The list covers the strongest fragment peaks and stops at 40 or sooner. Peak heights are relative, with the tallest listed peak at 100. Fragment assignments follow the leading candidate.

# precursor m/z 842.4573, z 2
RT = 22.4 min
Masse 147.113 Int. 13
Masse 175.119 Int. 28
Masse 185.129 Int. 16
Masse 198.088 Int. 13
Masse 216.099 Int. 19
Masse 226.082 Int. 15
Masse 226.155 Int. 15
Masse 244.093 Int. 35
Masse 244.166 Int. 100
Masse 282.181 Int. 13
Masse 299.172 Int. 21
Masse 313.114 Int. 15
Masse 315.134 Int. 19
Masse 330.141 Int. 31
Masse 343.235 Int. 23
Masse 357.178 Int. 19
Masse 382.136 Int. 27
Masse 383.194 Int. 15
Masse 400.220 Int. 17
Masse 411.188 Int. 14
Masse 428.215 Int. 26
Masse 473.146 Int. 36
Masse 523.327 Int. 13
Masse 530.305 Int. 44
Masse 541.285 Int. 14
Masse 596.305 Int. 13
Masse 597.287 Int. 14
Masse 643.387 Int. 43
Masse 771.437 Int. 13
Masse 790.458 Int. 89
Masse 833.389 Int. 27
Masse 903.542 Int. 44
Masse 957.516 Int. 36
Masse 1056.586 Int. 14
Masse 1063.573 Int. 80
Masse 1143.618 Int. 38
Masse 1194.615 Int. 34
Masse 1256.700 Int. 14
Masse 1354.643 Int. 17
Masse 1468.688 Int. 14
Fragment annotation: 147.113 is y1 +K, 244.166 is y2 +P, 343.235 is y3 +V, 771.437 is y7, 957.516 is y8 +W, 1056.586 is y9 +V, 1143.618 is y10 +S, 1256.700 is y11 +L, 185.129 is b2 +LA, 299.172 is b3 +N, 428.215 is b4 +E, 226.155 is y2-18, 411.188 is b4-17, 400.220 is a4, 330.141 is QNS internal, 357.178 is NEL internal
Ranking:
  LANELSVWQNSVVPK (prob. 99%)
PTMs: none; Chemical formula: C76H122N20O23; Calculated monoisotopic mass: 1682.8992 Da; Precursor mass error: +0.5 ppm; Explained intensity: 37%; Bonds covered: 10 of 14; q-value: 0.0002; Organism: Vibrio cholerae; Precursor neutral mass: 1682.900 Da

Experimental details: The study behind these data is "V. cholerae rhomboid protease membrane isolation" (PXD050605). Sample species: Vibrio cholerae O1 biovar El Tor str. N16961. Recorded for this sample: strain: N16961; material: membrane fraction; fraction: gel band 10. The sample was digested using trypsin. Measured on Orbitrap Fusion Lumos.